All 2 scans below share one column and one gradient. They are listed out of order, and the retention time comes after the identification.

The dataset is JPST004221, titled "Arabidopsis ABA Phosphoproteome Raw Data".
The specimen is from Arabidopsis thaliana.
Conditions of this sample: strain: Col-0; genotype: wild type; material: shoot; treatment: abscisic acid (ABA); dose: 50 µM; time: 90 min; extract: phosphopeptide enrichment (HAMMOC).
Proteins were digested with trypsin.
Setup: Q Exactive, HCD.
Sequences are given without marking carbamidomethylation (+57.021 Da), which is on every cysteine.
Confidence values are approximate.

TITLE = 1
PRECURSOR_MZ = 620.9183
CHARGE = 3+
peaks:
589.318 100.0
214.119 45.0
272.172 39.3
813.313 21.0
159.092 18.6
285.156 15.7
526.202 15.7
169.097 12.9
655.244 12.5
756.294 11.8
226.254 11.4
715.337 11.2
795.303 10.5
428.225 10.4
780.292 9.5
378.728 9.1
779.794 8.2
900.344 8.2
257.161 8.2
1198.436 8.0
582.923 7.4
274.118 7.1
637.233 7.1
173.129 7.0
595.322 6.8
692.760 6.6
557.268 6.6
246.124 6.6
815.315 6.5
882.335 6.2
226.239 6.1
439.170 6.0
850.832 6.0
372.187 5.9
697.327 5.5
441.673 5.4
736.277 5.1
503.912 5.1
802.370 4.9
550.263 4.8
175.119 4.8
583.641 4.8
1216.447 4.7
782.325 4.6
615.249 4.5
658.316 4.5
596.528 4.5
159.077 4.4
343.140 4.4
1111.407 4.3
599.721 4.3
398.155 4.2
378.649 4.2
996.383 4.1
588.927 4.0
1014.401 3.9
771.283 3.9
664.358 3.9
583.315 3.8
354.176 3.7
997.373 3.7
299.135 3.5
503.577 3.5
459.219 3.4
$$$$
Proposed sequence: AAAASSWSDNSGTESS(+79.97)PR
Certainty: 99%
Matched peaks: 159.08 [internal AS], 159.09 [immonium W], 175.12 [y1], 214.12 [b3], 246.12 [internal SW-CO], 257.16 [a4], 272.17 [y2], 274.12 [internal SW], 285.16 [b4], 354.18 [b5-H2O], 372.19 [b5], 378.65 [y6²⁺], 398.16 [y7-H2O²⁺], 428.23 [y4-H3PO4], 439.17 [y3], 441.67 [y8-H2O²⁺], 459.22 [b6], 526.20 [y4], 557.27 [y5-H3PO4], 599.72 [y11-H2O²⁺], 637.23 [y5-H2O], 655.24 [y5], 658.32 [y6-H3PO4], 692.76 [y12-H2O²⁺], 715.34 [y7-H3PO4], 736.28 [y13-H2O²⁺], 756.29 [y6], 779.79 [y14-H2O²⁺], 780.29 [y14-NH3²⁺], 795.30 [y7-H2O], 802.37 [y8-H3PO4], 813.31 [y7], 815.32 [y15-H2O²⁺], 850.83 [y16-H2O²⁺], 882.34 [y8-H2O], 900.34 [y8], 996.38 [y9-H2O], 1111.41 [y10-H2O], 1198.44 [y11-H2O], 1216.45 [y11]
Retention time: 32.7 min

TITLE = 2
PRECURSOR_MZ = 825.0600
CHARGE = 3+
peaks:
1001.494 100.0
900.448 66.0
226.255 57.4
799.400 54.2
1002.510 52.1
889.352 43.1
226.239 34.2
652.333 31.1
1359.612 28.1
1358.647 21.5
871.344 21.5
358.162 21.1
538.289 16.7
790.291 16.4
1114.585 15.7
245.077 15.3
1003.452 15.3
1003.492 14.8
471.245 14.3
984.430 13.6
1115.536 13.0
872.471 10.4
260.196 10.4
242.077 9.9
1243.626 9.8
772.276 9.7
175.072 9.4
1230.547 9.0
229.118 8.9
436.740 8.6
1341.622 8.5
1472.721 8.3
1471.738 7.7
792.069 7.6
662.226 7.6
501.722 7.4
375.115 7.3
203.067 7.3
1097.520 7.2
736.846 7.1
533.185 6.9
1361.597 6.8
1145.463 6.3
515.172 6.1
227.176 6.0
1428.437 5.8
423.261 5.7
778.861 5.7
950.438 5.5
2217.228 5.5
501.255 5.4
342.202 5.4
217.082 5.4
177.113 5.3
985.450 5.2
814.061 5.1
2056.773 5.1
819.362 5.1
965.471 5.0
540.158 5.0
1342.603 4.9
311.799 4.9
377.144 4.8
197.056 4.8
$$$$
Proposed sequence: DSGDGTEQVLLDELTTFNDYIK
Certainty: 99%
Matched peaks: 175.07 [a2], 203.07 [b2], 217.08 [internal DE-CO], 227.18 [internal LL], 229.12 [internal LD], 242.08 [b3-H2O], 245.08 [internal DE], 260.20 [y2], 342.20 [internal LLD], 358.16 [internal LDE], 375.12 [b4], 377.14 [internal FND], 423.26 [y3], 471.25 [internal LLDE], 501.26 [y8²⁺], 515.17 [b6-H2O], 533.19 [b6], 538.29 [y4], 652.33 [y5], 662.23 [b7], 772.28 [b8-H2O], 790.29 [b8], 799.40 [y6], 871.34 [b9-H2O], 889.35 [b9], 900.45 [y7], 984.43 [b10-H2O], 1001.49 [y8], 1097.52 [b11-H2O], 1114.59 [y9], 1115.54 [b11], 1230.55 [b12], 1243.63 [y10], 1341.62 [y11-NH3], 1358.65 [y11], 1359.61 [b13], 1471.74 [y12]
Retention time: 119.4 min